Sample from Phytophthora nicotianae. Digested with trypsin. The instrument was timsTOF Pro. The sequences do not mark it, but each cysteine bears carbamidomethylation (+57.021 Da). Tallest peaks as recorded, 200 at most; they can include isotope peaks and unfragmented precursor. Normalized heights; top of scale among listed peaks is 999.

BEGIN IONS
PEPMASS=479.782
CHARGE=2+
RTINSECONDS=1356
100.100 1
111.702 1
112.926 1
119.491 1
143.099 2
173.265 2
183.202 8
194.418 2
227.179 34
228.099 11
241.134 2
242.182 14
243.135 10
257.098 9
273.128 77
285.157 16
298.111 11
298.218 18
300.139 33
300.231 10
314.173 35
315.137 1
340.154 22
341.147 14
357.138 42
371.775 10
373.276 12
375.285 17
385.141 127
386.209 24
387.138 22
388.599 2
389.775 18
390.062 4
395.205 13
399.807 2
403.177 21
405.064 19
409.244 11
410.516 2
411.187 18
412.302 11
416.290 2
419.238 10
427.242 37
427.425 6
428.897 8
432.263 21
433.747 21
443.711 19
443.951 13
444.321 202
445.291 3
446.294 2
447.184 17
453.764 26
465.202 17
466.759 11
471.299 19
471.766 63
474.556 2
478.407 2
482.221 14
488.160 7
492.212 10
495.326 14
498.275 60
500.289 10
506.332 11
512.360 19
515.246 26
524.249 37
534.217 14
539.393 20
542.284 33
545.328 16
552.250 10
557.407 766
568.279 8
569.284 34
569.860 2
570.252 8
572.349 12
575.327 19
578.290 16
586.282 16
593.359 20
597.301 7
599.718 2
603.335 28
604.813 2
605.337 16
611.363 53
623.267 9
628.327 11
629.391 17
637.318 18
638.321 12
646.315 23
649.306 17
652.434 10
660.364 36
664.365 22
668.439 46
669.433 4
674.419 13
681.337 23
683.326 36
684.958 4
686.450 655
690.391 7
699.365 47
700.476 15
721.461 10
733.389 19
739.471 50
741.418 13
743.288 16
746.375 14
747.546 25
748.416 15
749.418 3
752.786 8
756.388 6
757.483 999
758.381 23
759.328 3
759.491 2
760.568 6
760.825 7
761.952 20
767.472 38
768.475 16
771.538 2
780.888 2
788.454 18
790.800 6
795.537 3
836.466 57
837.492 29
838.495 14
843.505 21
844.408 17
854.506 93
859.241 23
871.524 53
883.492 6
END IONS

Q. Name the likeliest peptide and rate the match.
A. SNAEIALLK
Assignment confidence: 99%

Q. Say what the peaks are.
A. 373.276 is y3, 444.321 is y4, 557.407 is y5, 686.450 is y6, 757.483 is y7, 871.524 is y8, 515.246 is b5, 586.282 is b6, 699.365 is b7, 668.439 is y6-H2O, 739.471 is y7-H2O, 854.506 is y8-NH3, 385.141 is b4-NH3, 568.279 is b6-H2O, 243.135 is int EI, 314.173 is int AEI

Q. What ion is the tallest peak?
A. m/z 757.483 corresponds to y7, i.e. the last 7 residues (AEIALLK), charge 1+.